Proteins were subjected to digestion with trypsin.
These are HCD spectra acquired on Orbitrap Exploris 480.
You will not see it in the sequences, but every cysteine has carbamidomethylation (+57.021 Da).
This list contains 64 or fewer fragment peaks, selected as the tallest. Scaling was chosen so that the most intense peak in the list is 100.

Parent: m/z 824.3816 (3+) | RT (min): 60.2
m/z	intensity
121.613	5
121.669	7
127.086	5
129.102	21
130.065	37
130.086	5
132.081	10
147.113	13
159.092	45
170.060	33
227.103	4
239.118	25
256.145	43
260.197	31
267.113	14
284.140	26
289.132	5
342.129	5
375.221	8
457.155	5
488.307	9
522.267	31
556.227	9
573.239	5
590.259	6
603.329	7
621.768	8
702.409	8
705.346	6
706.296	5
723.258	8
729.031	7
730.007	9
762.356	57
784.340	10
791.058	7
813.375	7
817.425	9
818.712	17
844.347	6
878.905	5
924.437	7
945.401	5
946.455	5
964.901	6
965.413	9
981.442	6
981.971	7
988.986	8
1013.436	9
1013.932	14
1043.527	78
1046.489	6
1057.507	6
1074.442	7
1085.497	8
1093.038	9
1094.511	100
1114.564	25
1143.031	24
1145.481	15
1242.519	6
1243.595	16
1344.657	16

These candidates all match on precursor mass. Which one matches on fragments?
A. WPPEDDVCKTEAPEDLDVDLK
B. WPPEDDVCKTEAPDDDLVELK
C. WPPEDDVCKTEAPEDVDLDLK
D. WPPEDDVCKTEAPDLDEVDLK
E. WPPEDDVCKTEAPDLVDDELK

C

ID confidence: 99%
Labelled peaks: y1-H2O+ (129.10); y1-NH3+ (130.09); y1+ (147.11); immonium W (159.09); int. PE (227.10); a2+ (256.15); y2+ (260.20); b2+ (284.14); int. CK (289.13); int. PED (342.13); y3+ (375.22); int. PEDD (457.16); y4+ (488.31); y9++ (522.27); int. PEDDV (556.23); y5+ (603.33); y6+ (702.41); b12-NH3++ (706.30); y19+++ (730.01); y20+++ (762.36); y7+ (817.43); precursor-NH3+++ (818.71); y8+ (946.46); y17++ (981.44); y9+ (1043.53); y19-H2O++ (1085.50); y19++ (1094.51); y10+ (1114.56); y20++ (1143.03); y11+ (1243.60); y12+ (1344.66)